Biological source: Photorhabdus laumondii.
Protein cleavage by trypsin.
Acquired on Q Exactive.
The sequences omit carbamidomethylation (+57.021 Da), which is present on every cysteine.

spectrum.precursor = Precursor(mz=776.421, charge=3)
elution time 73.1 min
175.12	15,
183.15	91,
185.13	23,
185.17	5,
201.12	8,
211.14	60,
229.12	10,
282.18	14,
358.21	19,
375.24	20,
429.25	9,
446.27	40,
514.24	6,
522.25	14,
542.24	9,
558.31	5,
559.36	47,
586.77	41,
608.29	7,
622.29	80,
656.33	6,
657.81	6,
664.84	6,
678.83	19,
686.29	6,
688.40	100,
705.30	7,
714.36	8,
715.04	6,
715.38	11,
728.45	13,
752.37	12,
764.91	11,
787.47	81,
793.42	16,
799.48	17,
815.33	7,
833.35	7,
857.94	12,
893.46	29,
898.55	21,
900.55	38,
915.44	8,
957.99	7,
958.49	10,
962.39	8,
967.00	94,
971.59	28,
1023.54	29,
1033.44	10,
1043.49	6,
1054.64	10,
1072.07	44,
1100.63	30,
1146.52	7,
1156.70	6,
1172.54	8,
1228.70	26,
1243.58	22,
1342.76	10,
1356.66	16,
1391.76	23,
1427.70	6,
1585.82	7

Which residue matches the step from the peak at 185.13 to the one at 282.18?
Peak-to-peak difference 97.05; matches proline (P), residue mass 97.05.

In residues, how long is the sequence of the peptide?
Residues: 21.

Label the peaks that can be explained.
688.40: y6
967.00: y17++
183.15: internal PL-CO
787.47: y7
211.14: internal PL
559.36: y5
1072.07: y19++
446.27: y4
900.55: y8
1100.63: y10
1023.54: y18++
893.46: y16++
971.59: y9
1228.70: y11
185.13: b2
1391.76: y12
375.24: y3
678.83: b12++
358.21: y3-NH3
793.42: y14++
1356.66: b12
175.12: y1
282.18: b3
857.94: y15++
715.38: y19+++ isotope
764.91: y13++
958.49: y17-NH3++
229.12: internal VE
429.25: y4-NH3
201.12: internal SL
714.36: b13++
957.99: y17-H2O++
715.04: y19+++
1427.70: b13

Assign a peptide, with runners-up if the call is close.
LAPLFAEGHYQEALVELASLR 99%